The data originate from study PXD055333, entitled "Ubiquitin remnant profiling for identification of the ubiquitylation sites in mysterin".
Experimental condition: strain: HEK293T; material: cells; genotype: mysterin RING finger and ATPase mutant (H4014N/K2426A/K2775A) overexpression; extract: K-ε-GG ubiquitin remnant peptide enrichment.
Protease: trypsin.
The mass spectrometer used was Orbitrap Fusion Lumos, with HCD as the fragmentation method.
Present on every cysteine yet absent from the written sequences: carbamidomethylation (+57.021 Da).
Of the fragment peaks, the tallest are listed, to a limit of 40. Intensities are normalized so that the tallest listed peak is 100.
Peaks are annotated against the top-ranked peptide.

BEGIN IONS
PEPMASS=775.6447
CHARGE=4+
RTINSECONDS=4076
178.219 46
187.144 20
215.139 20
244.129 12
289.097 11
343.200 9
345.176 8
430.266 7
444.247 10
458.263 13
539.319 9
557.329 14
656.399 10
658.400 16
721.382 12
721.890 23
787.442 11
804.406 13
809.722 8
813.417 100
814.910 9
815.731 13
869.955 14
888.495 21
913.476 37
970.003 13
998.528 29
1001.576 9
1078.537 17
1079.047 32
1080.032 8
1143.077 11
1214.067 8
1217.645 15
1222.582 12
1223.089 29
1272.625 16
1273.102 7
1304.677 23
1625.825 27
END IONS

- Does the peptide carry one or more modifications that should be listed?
  Yes, the peptide is modified: a diglycine remnant of ubiquitin on K25.

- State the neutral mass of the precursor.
  M = (m/z − 1.00728) × 4 = 3098.550 Da.

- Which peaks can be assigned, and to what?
  658.400 y4+, 787.442 y5+ +E, 888.495 y6+ +T, 1001.576 y7+ +L, 1217.645 y9+ +SE, 1304.677 y10+ +S, 721.382 y11++ +H, 1625.825 y13+ +PS, 813.417 y13++, 869.955 y14++ +I, 913.476 y15++ +S, 970.003 y16++ +L, 998.528 y17++ +G, 1078.537 y18++ +C, 1222.582 y20++ +CQ, 215.139 b2+ +IT, 458.263 b5+ +SGV, 557.329 b6+ +V, 656.399 b7+ +V, 804.406 y13-H2O++, 1214.067 y20-NH3++, 539.319 b6-H2O+, 187.144 a2+, 430.266 a5+, 244.129 internal-SGV, 289.097 internal-CQ, 343.200 internal-SGVV, 345.176 internal-TSGV, 1079.047 y18++ isotope, 1223.089 y20++ isotope

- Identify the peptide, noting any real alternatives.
  ITSGVVVCQCGLSIPSHSSELTEQK(+114.04)LR, very high

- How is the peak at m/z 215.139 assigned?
  That peak, m/z 215.139, is b2+: the first 2 residues (IT), charge 1+.

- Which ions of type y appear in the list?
  y4, y5, y6, y7, y9, y10, y11, y13, y14, y15, y16, y17, y18 and y20.

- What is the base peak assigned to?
  m/z 813.417 is identified as y13++, representing the last 13 residues (PSHSSELTEQKLR), charge 2+.